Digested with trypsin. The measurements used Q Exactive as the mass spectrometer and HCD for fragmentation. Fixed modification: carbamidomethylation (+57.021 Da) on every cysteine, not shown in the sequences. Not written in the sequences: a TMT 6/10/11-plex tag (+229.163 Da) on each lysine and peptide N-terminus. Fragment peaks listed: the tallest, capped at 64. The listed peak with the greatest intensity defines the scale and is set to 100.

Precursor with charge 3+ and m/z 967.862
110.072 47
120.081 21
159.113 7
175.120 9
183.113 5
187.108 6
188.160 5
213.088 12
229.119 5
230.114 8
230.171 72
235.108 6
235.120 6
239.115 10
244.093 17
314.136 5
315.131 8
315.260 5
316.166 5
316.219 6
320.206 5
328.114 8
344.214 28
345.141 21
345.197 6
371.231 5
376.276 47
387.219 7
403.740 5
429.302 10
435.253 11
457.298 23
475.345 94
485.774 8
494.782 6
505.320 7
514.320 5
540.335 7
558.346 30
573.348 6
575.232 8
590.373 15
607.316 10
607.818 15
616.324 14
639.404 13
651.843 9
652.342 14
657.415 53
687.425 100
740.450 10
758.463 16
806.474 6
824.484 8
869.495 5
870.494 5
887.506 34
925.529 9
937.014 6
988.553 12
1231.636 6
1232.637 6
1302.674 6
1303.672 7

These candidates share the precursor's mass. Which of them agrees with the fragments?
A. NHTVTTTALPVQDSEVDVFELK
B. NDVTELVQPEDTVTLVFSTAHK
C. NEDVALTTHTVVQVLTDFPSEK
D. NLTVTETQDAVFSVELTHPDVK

D; NLTVTETQDAVFSVELTHPDVK. The number of matched b and y ions is 2 for A, 2 for B, 4 for C and 15 for D.

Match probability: 99%
Matched peaks: 110.072: immonium H | 120.081: immonium F | 159.113: int SV-CO | 187.108: int SV | 213.088: int PD | 229.119: int VE | 230.114: int TQ | 230.171: intact tag | 235.108: int FS | 235.120: int HP | 239.115: int TH | 244.093: int QD | 315.131: int QDA | 316.219: a(1) | 344.214: b(1) | 345.141: int TQD | 376.276: y(1) | 403.740: y(5)-H2O²⁺ | 429.302: a(2) | 457.298: b(2) | 475.345: y(2) | 540.335: b(3)-H2O | 558.346: b(3) | 573.348: y(3)-NH3 | 590.373: y(3) | 639.404: b(4)-H2O | 657.415: b(4) | 687.425: y(4) | 740.450: b(5)-H2O | 758.463: b(5) | 806.474: y(5)-H2O | 824.484: y(5) | 869.495: b(6)-H2O | 870.494: b(6)-H2O M+1 | 887.506: b(6) | 925.529: y(6) | 988.553: b(7) | 1231.636: b(9) | 1232.637: b(9) M+1 | 1302.674: b(10) | 1303.672: b(10) M+1